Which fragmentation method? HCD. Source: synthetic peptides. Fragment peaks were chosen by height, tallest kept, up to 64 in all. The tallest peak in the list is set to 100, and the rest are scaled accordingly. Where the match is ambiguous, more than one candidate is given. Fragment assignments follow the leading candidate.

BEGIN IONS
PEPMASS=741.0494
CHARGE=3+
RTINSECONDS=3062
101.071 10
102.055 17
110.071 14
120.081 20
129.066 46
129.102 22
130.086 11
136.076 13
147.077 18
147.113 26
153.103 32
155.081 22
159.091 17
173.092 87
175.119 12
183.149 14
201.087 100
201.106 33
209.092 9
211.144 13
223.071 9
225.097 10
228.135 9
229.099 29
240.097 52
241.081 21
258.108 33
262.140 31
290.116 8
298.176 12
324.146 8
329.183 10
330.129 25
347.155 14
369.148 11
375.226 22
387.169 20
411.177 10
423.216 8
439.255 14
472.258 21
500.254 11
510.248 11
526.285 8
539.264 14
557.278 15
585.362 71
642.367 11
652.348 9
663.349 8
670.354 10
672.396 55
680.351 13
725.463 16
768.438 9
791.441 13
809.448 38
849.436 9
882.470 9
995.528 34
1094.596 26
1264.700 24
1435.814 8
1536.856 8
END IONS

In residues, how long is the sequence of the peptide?
20 amino acid residues.

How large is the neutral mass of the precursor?
Subtract 1.00728 from the m/z and multiply the result by 3: 2220.126 Da.

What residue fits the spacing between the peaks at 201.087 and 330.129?
The observed gap, 129.042, agrees with the residue mass of glutamate (E), 129.043.

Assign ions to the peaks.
[(101.07, "Imm-Q"), (102.06, "Imm-E"), (110.07, "Imm-H"), (129.10, "y(1)-H2O"), (130.09, "y(1)-NH3"), (147.11, "y(1)"), (159.09, "Imm-W"), (173.09, "a(2)"), (183.15, "int PL-CO"), (201.09, "b(2)"), (201.11, "int PM-CO"), (211.14, "int PL"), (225.10, "int HS"), (228.14, "int GLG"), (229.10, "int PM"), (240.10, "int EQ-H2O"), (258.11, "int EQ"), (262.14, "y(2)"), (290.12, "int MTG"), (298.18, "int SPL"), (324.15, "int WH"), (329.18, "int TGLG"), (330.13, "b(3)"), (375.23, "y(3)"), (387.17, "int PMTG"), (411.18, "int WHS"), (423.22, "int VWH"), (439.26, "int PLLD"), (500.25, "int PMTGL"), (510.25, "int VWHS"), (557.28, "int PMTGLG"), (585.36, "y(5)"), (672.40, "y(6)"), (768.44, "y(14)^2"), (791.44, "y(7)-H2O"), (809.45, "y(7)"), (882.47, "y(16)^2"), (995.53, "y(8)"), (1094.60, "y(9)"), (1264.70, "y(11)")]

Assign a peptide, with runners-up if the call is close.
AEEQPMTGLGIVWHSPLLDK
Conf.: 99%